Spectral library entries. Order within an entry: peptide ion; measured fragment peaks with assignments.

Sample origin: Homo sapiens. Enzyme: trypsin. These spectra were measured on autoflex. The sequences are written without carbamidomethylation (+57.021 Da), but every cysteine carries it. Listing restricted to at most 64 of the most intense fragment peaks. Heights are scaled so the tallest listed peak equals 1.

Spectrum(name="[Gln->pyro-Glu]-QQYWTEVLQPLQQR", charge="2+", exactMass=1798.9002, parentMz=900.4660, Mz=np.array([209.090,225.188,227.173,403.162,508.277,526.281,555.227,561.235,561.304,572.270,583.271,584.264,589.238,602.311,606.344,639.370,641.370,650.856,665.321,668.388,672.282,689.851,690.287,691.283,694.331,696.339,697.315,708.396,713.366,716.355,734.378,745.827,751.910,766.407,769.430,783.376,786.941,801.321,811.374,812.377,819.336,823.401,875.436,882.514,883.503,891.445,902.073,902.534,918.405,920.390,981.581,1031.474,1037.560,1054.062,1105.560,1118.071,1131.604,1160.618,1161.596,1163.626,1198.572,1211.667,1213.671,1273.688]), rel_int=np.array([0.08,0.07,0.08,0.07,0.20,0.20,0.07,0.18,0.06,0.08,0.07,0.07,0.34,0.11,0.08,0.15,1.00,0.06,0.08,0.06,0.09,0.08,0.08,0.14,0.06,0.10,0.06,0.06,0.06,0.08,0.06,0.07,0.06,0.06,0.22,0.07,0.13,0.19,0.06,0.06,0.14,0.06,0.13,0.14,0.09,0.08,0.07,0.14,0.23,0.08,0.21,0.07,0.06,0.08,0.08,0.07,0.10,0.35,0.07,0.10,0.06,0.08,0.06,0.08]), assignment=["","","","b3","","","","","","","","","b4","","y10^2","","y5","","","","b5-H2O","","b5","","","","","","","","","","","","y6","","","b6-H2O","","","b6","","","y7","","p-H2O^2","","","b7","","y8","b8","","","","","","","","","","y10","",""])
Posterior probability: 90%

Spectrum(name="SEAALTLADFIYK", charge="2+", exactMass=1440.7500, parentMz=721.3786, Mz=np.array([189.088,217.080,288.116,288.135,298.169,310.170,314.134,341.137,356.193,357.213,359.153,423.264,427.207,444.242,447.220,454.235,472.235,473.243,555.275,561.264,561.303,570.325,573.279,574.291,581.322,587.278,597.331,615.341,637.298,648.381,668.364,685.352,687.356,700.362,712.873,713.902,715.390,743.461,743.477,755.399,756.394,758.386,776.394,806.396,807.413,808.428,826.438,869.476,870.476,926.502,934.506,935.440,970.521,972.509,1006.477,1006.496,1008.482,1083.607,1154.650,1155.630,1159.621,1222.571,1225.679,1226.691]), rel_int=np.array([0.08,0.30,0.46,0.07,0.07,0.10,0.07,0.11,0.07,0.07,0.52,0.08,0.09,0.17,0.10,0.09,0.08,0.10,0.24,0.10,0.07,0.12,0.29,0.09,0.08,0.10,0.08,0.08,0.09,0.08,0.33,0.26,0.09,0.15,0.14,0.09,0.07,0.11,0.09,0.18,0.53,0.11,0.12,0.07,0.07,0.08,0.22,0.44,0.57,0.09,0.09,0.09,1.00,0.08,0.15,0.09,0.08,0.40,0.16,0.08,0.08,0.12,0.14,0.18]), assignment=["a2","b2","b3","","","","","","","int AALT","b4","y3","","a5","int LADF","b5-H2O","b5","","b6-H2O","","","y4","b6","","","","","","","","b7-H2O","y5","","","p-NH3^2","","","","","","y6","","","","","","","y7","","","","","y8","","","","","y9","y10","","","","y11","y11+i"])
Posterior probability: 99%

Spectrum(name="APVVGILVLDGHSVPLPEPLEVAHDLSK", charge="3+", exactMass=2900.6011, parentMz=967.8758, Mz=np.array([268.160,339.236,367.233,425.256,466.298,486.109,509.346,537.334,554.802,586.344,627.338,629.856,643.873,650.423,651.413,667.852,670.387,679.395,679.893,727.912,728.417,749.489,769.428,770.455,772.913,773.942,776.470,784.469,784.963,822.945,862.575,880.337,897.514,898.010,898.460,912.174,935.001,944.180,945.535,961.860,962.812,963.005,963.509,970.002,1020.520,1021.040,1067.076,1077.069,1077.518,1077.557,1078.506,1078.574,1108.595,1126.599,1183.638,1239.677,1268.191,1317.724,1334.703,1335.695,1336.719,1357.785,1358.788,1367.770]), rel_int=np.array([0.15,0.20,0.29,0.17,0.12,0.12,0.20,0.24,0.21,0.13,0.14,0.28,0.18,0.33,0.11,0.92,0.37,0.85,0.89,0.14,0.19,0.36,0.16,0.14,1.00,0.13,0.13,0.27,0.60,0.26,0.12,0.13,0.23,0.34,0.12,0.18,0.11,0.24,0.30,0.14,0.14,0.14,0.44,0.12,0.33,0.13,0.11,0.14,0.15,0.25,0.13,0.18,0.21,0.47,0.40,0.28,0.80,0.19,0.30,0.38,0.12,0.22,0.25,0.12]), assignment=["","a4","b4","","int PVVGI","","a6","b6","y10^2","b12^2","","b13^2","","b7","","y12^2","b14-H2O^2","b14^2","b14^2+i","b15^2","b15^2+i","b8","y7","","y14^2","","","b16^2","","","b9","","b18^2","b18^2+i","y8","","","","","p-H2O^3","","y18^2","","","y19^2","","","y20^2","","","","","y10","y21^2","","y23^2","y24^2","y25^2","y12","y12+i","","b14","b14+i",""])
Posterior probability: 99%

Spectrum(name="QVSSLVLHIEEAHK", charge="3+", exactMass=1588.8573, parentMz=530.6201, Mz=np.array([223.154,253.154,270.148,284.169,329.659,367.225,387.225,396.191,402.689,424.251,432.716,488.758,489.267,509.225,516.955,518.631,524.266,524.619,524.631,524.953,526.269,538.800,561.276,580.314,587.278,594.830,594.842,595.285,595.340,596.301,596.320,596.775,597.349,609.818,610.329,613.305,630.851,638.356,639.852,641.264,644.324,644.842,645.333,663.344,672.849,677.330,681.867,683.362,686.313,689.337,694.730,710.422,722.386,722.887,726.373,728.388,730.406,800.384,833.430,836.352,846.484,863.425,976.516,1013.452]), rel_int=np.array([0.11,0.14,0.14,0.14,0.16,0.09,0.12,0.09,0.11,0.10,0.17,0.14,0.10,0.09,0.15,0.11,0.15,0.15,0.13,1.00,0.12,0.13,0.09,0.15,0.11,0.13,0.13,0.37,0.18,0.10,0.14,0.12,0.09,0.12,0.14,0.15,0.13,0.68,0.11,0.11,0.10,0.22,0.14,0.15,0.09,0.11,0.64,0.09,0.15,0.18,0.10,0.15,0.10,0.17,0.58,0.13,0.10,0.09,0.10,0.10,0.12,0.32,0.22,0.10]), assignment=["","","","y2","","","","","","","","y8^2","","","","","","p-H2O^3","","p-NH3^3","","","","","","","y10^2","y5-H2O","y10^2+i","","","","","b11-NH3^2","","y5","","y11^2","","","","b12-H2O^2","b12-NH3^2","","","","y12^2","","","","","b7-NH3","b13^2","y13-NH3^2","y6","","","","","","b8-H2O","y7","y8",""])
Posterior probability: 99%